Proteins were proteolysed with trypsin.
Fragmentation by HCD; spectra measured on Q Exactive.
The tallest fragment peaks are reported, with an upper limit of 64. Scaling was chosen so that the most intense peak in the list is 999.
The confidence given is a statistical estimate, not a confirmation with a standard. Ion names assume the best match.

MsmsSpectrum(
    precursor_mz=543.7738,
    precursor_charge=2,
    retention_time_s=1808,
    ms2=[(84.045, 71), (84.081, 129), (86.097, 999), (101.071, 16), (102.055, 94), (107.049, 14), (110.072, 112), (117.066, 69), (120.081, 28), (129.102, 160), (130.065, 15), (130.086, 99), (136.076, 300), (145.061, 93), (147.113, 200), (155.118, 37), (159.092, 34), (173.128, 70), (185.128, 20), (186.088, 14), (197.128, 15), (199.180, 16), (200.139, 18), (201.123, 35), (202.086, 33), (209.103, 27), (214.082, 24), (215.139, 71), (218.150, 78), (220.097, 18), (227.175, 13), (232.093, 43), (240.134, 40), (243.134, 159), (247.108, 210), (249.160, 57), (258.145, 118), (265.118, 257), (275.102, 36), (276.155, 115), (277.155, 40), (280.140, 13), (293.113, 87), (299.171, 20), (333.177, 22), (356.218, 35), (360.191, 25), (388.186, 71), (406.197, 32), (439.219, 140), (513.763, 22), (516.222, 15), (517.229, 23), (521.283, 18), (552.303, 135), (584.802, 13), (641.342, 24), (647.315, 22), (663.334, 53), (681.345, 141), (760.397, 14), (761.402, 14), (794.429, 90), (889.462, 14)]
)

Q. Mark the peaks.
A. immonium E-H2O (84.045), immonium K-NH3 (84.081), immonium L/I (86.097), a1 (102.055), y1-H2O (129.102), y1-NH3 (130.086), immonium Y (136.076), y1 (147.113), LE-CO internal (215.139), LE internal (243.134), YL-CO internal (249.160), y2-H2O (258.145), a2 (265.118), b2-H2O (275.102), y2 (276.155), YL internal (277.155), b2 (293.113), LEL internal (356.218), b3-H2O (388.186), b3 (406.197), y3 (439.219), b4-H2O (517.229), y4 (552.303), y5-H2O (663.334), y5 (681.345), y6 (794.429)

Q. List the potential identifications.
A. EYLELYEK
Reliability: secure

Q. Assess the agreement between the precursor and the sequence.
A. Calc. m/z 543.7713, error +4.6 ppm.